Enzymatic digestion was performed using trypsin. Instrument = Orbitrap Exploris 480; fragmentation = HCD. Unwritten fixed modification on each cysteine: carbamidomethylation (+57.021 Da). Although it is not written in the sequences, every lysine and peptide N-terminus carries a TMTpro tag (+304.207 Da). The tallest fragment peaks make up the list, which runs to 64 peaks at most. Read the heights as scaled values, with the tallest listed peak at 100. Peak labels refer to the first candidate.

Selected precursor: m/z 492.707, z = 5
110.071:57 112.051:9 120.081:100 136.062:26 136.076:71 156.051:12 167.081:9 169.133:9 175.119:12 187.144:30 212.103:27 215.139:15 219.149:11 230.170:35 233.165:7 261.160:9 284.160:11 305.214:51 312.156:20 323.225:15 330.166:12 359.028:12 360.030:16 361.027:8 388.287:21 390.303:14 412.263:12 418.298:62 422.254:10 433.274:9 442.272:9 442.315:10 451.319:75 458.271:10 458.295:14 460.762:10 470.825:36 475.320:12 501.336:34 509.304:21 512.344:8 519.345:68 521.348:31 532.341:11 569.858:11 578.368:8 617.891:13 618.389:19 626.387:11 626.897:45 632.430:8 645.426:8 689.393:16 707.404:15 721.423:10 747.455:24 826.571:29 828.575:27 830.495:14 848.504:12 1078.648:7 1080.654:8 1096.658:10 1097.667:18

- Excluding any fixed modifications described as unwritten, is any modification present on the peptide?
  No, nothing to report.

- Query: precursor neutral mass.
  It comes to 2458.499 Da, via (m/z − 1.00728) × 5.

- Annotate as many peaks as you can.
  451.319 [y_1], 442.315 [y_2^2], 470.825 [y_3^2], 521.348 [y_4^2], 578.368 [y_5^2], 626.897 [y_6^2], 418.298 [b_1], 519.345 [b_2], 632.430 [b_3], 747.455 [b_4], 848.504 [b_5], 512.344 [y_4-18^2], 569.858 [y_5-17^2], 617.891 [y_6-18^2], 618.389 [y_6-17^2], 501.336 [b_2-18], 830.495 [b_5-18], 390.303 [a_1], 187.144 [int(TL-28)], 212.103 [int(PN)], 215.139 [int(TL)], 233.165 [int(IF-28)], 261.160 [int(IF)], 312.156 [int(TLD-18)], 330.166 [int(TLD)], 120.081 [immonium F], 305.214 [intact tag]

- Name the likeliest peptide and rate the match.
  LTLDTIFVPNTGKK 99%

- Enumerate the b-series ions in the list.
  b1, b2, b3, b4 and b5.